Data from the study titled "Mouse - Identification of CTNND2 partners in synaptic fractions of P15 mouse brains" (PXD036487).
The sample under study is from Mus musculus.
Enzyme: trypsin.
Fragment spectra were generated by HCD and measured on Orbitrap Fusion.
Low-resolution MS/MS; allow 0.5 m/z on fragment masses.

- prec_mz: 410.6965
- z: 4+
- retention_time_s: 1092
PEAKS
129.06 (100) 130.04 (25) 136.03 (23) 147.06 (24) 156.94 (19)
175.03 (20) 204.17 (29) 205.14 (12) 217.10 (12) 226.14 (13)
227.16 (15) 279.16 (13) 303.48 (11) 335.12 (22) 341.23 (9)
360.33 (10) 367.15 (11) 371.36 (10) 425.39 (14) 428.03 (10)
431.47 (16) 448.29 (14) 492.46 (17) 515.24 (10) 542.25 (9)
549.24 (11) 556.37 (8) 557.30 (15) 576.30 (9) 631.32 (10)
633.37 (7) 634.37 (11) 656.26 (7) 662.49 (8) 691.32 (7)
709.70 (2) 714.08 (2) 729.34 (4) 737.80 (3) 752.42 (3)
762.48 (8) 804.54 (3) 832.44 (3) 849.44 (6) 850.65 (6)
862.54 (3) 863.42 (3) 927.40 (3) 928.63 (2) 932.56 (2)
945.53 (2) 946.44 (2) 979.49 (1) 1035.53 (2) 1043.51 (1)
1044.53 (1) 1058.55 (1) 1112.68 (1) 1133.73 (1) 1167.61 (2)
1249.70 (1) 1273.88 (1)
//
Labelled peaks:
m/z 147.06: y1
m/z 204.17: y2
m/z 335.12: y3
m/z 448.29: y4
m/z 576.30: y5
m/z 691.32: y6
m/z 762.48: y7
m/z 849.44: y8
m/z 425.39: y8(2+)
m/z 1035.53: y10
m/z 303.48: b5(2+)
m/z 662.49: b6
m/z 129.06: y1-H2O
m/z 832.44: y8-NH3
m/z 631.32: y12-H2O(2+)
m/z 634.37: a6
Putative IDs:
1. MTKEDGESADKLMGK, probability 99%
Calculated monoisotopic mass: 1638.7593 Da
Bond coverage: 10 of 14
Measured neutral mass: 1638.757 Da
Residues whose order the peaks leave open: M1-D5